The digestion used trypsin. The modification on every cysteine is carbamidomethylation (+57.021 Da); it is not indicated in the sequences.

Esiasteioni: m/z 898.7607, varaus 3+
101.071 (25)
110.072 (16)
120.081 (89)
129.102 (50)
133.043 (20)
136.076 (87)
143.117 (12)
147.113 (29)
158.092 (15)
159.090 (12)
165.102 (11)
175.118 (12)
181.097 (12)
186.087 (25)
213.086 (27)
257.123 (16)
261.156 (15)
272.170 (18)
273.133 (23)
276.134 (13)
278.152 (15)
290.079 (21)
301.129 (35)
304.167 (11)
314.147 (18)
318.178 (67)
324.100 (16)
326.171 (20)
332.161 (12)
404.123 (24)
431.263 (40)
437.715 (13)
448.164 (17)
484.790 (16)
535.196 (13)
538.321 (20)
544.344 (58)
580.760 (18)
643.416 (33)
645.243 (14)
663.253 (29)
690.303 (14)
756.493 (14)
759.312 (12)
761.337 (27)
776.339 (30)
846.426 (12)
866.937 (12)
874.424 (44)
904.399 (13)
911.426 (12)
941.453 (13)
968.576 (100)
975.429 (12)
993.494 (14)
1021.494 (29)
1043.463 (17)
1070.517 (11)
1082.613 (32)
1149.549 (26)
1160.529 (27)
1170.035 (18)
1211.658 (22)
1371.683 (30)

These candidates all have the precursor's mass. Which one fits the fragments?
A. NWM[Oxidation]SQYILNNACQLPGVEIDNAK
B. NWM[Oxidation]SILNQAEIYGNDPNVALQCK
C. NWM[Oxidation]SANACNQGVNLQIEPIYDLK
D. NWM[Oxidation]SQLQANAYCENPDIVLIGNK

D, namely NWM[Oxidation]SQLQANAYCENPDIVLIGNK. Tally of matched b and y ions: 5 for A, 4 for B, 4 for C and 20 for D.

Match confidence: high, 99%
Annotation: y1 = 147.113, y2 = 261.156, y3 = 318.178, y4 = 431.263, y5 = 544.344, y6 = 643.416, y7 = 756.493, y9 = 968.576, y9^2+ = 484.790, y10 = 1082.613, y11 = 1211.658, y12 = 1371.683, b2 = 301.129, b3 = 448.164, b4 = 535.196, b5 = 663.253, b6 = 776.339, b7 = 904.399, b8 = 975.429, b10 = 1160.529, y1-H2O = 129.102, b5-H2O = 645.243, b6-NH3 = 759.312, a2 = 273.133, internal-AN-CO = 158.092, internal-AN = 186.087, internal-PD = 213.086, internal-ANA = 257.123, internal-CE = 290.079, internal-QAN = 314.147, internal-YC = 324.100, internal-PDI = 326.171, internal-CEN = 404.123, internal-PDIVL = 538.321, immonium Q = 101.071, immonium C(cam) = 133.043, immonium Y = 136.076, immonium W = 159.090